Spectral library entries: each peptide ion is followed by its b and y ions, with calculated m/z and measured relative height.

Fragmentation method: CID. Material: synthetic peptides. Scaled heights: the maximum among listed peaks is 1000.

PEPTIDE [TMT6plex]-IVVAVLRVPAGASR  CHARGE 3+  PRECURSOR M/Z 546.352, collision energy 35
175.119=101 [y1+]|231.127=25 [y5++]|262.151=13 [y2+]|279.653=63 [y6++]|329.188=25 [y7++]|
343.254=215 [b1+]|390.210=89 [y4+]|407.238=51 [y8++]|442.323=291 [b2+]|461.247=139 [y5+]|
463.780=38 [y9++]|490.845=1000 [b7++]|513.314=127 [y10++]|541.391=76 [b3+]|558.299=962 [y6+]|
588.905=38 [b9++]|598.367=139 [y12++]|612.428=468 [b4+]|624.424=165 [b10++]|647.901=797 [y13++]|
652.934=481 [b11++]|657.368=544 [y7+]|688.453=684 [b12++]|711.497=532 [b5+]|731.969=519 [b13++]|
824.581=127 [b6+]|1079.750=38 [b8+]

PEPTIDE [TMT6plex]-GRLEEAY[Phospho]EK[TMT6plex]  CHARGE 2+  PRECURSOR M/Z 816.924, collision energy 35
287.192=40 [b1+]|376.276=420 [y1+]|407.735=10 [b5++]|443.293=270 [b2+]|474.717=10 [y5++]|
505.318=110 [y2+]|539.239=30 [y6++]|556.377=240 [b3+]|564.768=20 [b7++]|629.289=50 [b8++]|
673.831=120 [y8++]|685.419=1000 [b4+]|748.348=120 [y3+]|819.385=10 [y4+]|885.499=110 [b6+]|
948.428=30 [y5+]|1077.470=50 [y6+]|1128.529=60 [b7+]|1190.554=280 [y7+]|1257.571=340 [b8+]|
1346.656=10 [y8+]

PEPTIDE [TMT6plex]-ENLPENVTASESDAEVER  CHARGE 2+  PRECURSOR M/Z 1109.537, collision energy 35
359.213=123 [b1+]|403.230=62 [y3+]|473.256=446 [b2+]|532.273=15 [y4+]|586.340=523 [b3+]|
597.268=15 [y11++]|603.310=677 [y5+]|683.393=46 [b4+]|718.337=62 [y6+]|768.345=31 [y14++]|
805.369=369 [y7+]|812.435=215 [b5+]|816.871=108 [y15++]|873.413=92 [y16++]|926.478=231 [b6+]|
930.435=46 [y17++]|934.411=108 [y8+]|1021.443=261 [y9+]|1025.547=338 [b7+]|1092.480=815 [y10+]|
1126.594=92 [b8+]|1193.528=369 [y11+]|1197.631=154 [b9+]|1284.663=62 [b10+]|1292.596=185 [y12+]|
1406.639=200 [y13+]|1413.706=185 [b11+]|1500.738=46 [b12+]|1535.682=46 [y14+]|1615.765=677 [b13+]|
1632.735=1000 [y15+]|1686.802=46 [b14+]|1745.819=92 [y16+]|1815.845=108 [b15+]|1859.862=185 [y17+]|
1914.913=31 [b16+]

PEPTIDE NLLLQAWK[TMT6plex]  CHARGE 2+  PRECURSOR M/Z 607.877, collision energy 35
228.134=70 [b2+]|341.218=460 [b3+]|376.276=640 [y1+]|381.229=30 [y4++]|437.771=60 [y5++]|
454.302=270 [b4+]|494.313=120 [y6++]|550.855=40 [y7++]|562.355=1000 [y2+]|582.361=230 [b5+]|
633.392=590 [y3+]|653.398=480 [b6+]|761.451=630 [y4+]|839.477=250 [b7+]|874.535=420 [y5+]|
987.619=80 [y6+]

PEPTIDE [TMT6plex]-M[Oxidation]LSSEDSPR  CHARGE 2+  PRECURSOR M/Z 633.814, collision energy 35
272.172=60 [y2+]|359.204=1000 [y3+]|377.206=40 [b1+]|474.231=220 [y4+]|490.290=30 [b2+]|
577.322=40 [b3+]|603.273=460 [y5+]|664.354=10 [b4+]|690.305=60 [y6+]|777.337=70 [y7+]|
793.396=160 [b5+]|890.421=140 [y8+]|908.423=790 [b6+]|995.455=100 [b7+]|1092.508=10 [b8+]

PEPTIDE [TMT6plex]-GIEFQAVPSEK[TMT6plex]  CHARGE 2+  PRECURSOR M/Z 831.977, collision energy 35
287.192=40 [b1+]|376.276=140 [y1+]|400.276=70 [b2+]|505.318=40 [y2+]|529.318=210 [b3+]|
592.350=40 [y3+]|676.387=120 [b4+]|688.885=50 [y10++]|689.403=1000 [y4+]|788.472=170 [y5+]|
804.445=240 [b5+]|859.509=170 [y6+]|875.482=560 [b6+]|974.551=720 [b7+]|987.567=60 [y7+]|
1134.636=140 [y8+]|1158.636=10 [b9+]|1263.678=60 [y9+]|1287.678=50 [b10+]|1376.762=10 [y10+]

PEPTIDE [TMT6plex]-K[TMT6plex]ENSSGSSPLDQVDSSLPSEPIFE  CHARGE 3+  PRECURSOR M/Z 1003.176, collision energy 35
505.266=80 [y4+]|574.819=10 [b7++]|618.335=20 [b8++]|723.404=10 [b10++]|780.917=20 [b11++]|
818.393=320 [y7+]|844.946=20 [b12++]|894.481=60 [b13++]|931.477=30 [y8+]|951.994=50 [b14++]|
1039.026=60 [b16++]|1095.568=1000 [b17++]|1187.611=30 [b19++]|1220.568=10 [y11+]|1252.132=380 [b20++]|
1357.200=90 [b22++]

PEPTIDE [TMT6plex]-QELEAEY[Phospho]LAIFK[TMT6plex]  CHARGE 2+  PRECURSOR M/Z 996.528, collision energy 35
358.229=180 [b1+]|376.276=950 [y1+]|487.271=460 [b2+]|523.344=920 [y2+]|532.293=50 [y6++]|
596.814=20 [y7++]|600.355=490 [b3+]|632.333=50 [y8++]|636.428=440 [y3+]|696.854=60 [y9++]|
707.465=470 [y4+]|729.398=1000 [b4+]|753.396=20 [y10++]|800.435=380 [b5+]|817.918=120 [y11++]|
820.549=330 [y5+]|929.478=660 [b6+]|1063.579=410 [y6+]|1172.507=290 [b7+]|1192.622=80 [y7+]|
1263.659=700 [y8+]|1285.591=380 [b8+]|1356.629=430 [b9+]|1469.713=680 [b10+]|1505.785=210 [y10+]|
1616.781=500 [b11+]|1634.828=160 [y11+]